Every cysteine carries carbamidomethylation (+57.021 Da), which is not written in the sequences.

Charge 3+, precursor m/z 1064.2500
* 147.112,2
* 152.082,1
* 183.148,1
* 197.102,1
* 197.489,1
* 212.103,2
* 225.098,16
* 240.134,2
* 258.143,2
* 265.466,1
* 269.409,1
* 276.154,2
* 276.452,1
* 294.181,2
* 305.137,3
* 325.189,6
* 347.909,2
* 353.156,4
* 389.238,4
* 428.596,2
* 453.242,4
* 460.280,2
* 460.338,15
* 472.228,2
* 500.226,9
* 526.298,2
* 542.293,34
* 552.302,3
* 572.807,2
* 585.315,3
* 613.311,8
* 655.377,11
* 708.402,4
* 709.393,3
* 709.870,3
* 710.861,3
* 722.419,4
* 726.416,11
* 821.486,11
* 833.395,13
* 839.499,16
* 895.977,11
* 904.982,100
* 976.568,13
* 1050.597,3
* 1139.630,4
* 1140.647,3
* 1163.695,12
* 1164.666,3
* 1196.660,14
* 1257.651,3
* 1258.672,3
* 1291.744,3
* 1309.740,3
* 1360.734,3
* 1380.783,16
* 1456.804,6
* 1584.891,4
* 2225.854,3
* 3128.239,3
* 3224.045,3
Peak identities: 147.112 y1, 197.102 internal-HS-28, 225.098 internal-HS, 258.143 y2-18, 276.154 y2, 353.156 internal-HSQ, 389.238 y3, 500.226 internal-HSQF, 552.302 y4, 655.377 y11^2+, 895.977 y15-18^2+, 904.982 y15^2+, 976.568 y8, 1139.630 y9, 1196.660 y10, 1309.740 y11, 1456.804 y12
Best hit: EERRVKEVVKKHSQFIGYPITLYLEK picked at isotope +1
Posterior probability: 70%
Alternatives: EERRVKEVVKKHSQ(deam)FIGYPITLYLEK (20%)
Deamidation and a 13C precursor both add about 1 Da.

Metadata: The sample derives from Homo sapiens. The sample: strain: U2OS; material: whole cell lysate; method: SILAC (light vs heavy arginine), Q Exactive Top10 DDA. Spectra were acquired by HCD fragmentation.